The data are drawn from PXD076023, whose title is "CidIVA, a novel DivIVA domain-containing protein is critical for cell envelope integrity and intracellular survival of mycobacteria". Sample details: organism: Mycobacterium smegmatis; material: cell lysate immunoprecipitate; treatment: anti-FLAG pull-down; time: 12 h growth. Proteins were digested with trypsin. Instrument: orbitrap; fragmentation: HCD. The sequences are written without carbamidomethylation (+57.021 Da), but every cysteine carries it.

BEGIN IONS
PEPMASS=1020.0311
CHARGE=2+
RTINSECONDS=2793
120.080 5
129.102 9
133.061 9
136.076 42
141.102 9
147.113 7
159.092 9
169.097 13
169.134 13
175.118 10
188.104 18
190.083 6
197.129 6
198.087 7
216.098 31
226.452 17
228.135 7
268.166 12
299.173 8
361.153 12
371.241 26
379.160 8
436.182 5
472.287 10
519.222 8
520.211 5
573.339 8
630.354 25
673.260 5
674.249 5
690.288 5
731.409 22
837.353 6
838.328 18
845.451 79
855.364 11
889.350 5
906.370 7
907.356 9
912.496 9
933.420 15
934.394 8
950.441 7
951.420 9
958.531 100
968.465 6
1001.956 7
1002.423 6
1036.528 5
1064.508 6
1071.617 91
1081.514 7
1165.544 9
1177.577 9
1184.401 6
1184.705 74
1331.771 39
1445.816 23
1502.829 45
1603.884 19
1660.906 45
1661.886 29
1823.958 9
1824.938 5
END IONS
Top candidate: NTYGTGNFLLLNTGTTPVR, probability 99%
Theoretical neutral mass: 2038.0484 Da
Precursor mass error: -0.3 ppm
Matched intensity: 80%
Cleavages seen: 16 of 18
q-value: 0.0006
Neutral mass: 2038.048 Da
Ions assigned: 958.531 = y9, 1071.617 = y10, 845.451 = y8, 1184.705 = y11, 1660.906 = y16, 1502.829 = y14, 136.076 = imm(Y), 1331.771 = y12, 216.098 = b2, 371.241 = y3, 630.354 = y6, 1445.816 = y13, 731.409 = y7, 1603.884 = y15, 838.328 = b8-NH3, 188.104 = a2, 169.134 = internal PV-CO, 361.153 = b3-H2O, 855.364 = b8, 472.287 = y4, 175.118 = y1, 951.420 = b9-NH3, 1823.958 = y17, 1177.577 = b11-NH3, 912.496 = y17(2+), 519.222 = b5-H2O, 573.339 = y5, 379.160 = b3, 1081.514 = b10, 950.441 = b9-H2O, 228.135 = internal LN, 198.087 = b2-H2O, 837.353 = b8-H2O, 968.465 = b9, 197.129 = internal PV, 1064.508 = b10-NH3, 436.182 = b4, 520.211 = b5-NH3, 690.288 = b7-H2O, 120.080 = imm(F)